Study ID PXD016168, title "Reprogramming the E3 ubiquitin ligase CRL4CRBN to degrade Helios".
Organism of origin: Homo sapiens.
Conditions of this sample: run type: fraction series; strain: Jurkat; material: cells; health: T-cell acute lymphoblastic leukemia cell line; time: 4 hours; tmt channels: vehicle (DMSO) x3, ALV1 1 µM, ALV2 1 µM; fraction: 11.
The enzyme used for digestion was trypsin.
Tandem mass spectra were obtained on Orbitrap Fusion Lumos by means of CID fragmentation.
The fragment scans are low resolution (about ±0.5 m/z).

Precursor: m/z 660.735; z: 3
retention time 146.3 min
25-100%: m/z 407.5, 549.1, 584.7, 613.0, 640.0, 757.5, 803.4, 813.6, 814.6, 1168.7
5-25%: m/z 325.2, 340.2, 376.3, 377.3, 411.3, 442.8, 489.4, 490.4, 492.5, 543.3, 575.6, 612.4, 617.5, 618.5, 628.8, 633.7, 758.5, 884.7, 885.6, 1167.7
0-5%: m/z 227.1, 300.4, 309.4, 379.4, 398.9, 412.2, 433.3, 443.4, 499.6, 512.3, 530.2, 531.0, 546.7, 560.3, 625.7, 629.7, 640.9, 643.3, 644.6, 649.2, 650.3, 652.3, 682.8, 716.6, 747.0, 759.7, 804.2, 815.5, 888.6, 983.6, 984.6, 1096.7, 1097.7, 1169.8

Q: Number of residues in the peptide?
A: Residues: 15.

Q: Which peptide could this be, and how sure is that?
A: {"(+229.16)-AGNALTPELAPVQIK(+229.16)": "high"}

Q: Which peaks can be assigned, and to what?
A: 309.4 = y3^2+, 376.3 = y1, 377.3 = y1 iso1, 407.5 = y5^2+, 489.4 = y2, 490.4 = y2 iso1, 492.5 = b8^2+, 499.6 = y7^2+, 543.3 = b4, 549.1 = b9^2+, 584.7 = b10^2+, 612.4 = y9^2+, 617.5 = y3, 716.6 = y4, 757.5 = b6, 758.5 = b6 iso1, 803.4 = b14^2+, 813.6 = y5, 884.7 = y6, 983.6 = b8, 1096.7 = b9, 1167.7 = b10

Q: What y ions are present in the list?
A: y1, y2, y3, y4, y5, y6, y7 and y9.

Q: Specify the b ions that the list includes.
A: b4, b6, b8, b9, b10 and b14.

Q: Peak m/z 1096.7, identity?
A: Ion b9 is the peak at m/z 1096.7: the first 9 residues (AGNALTPEL), charge 1+.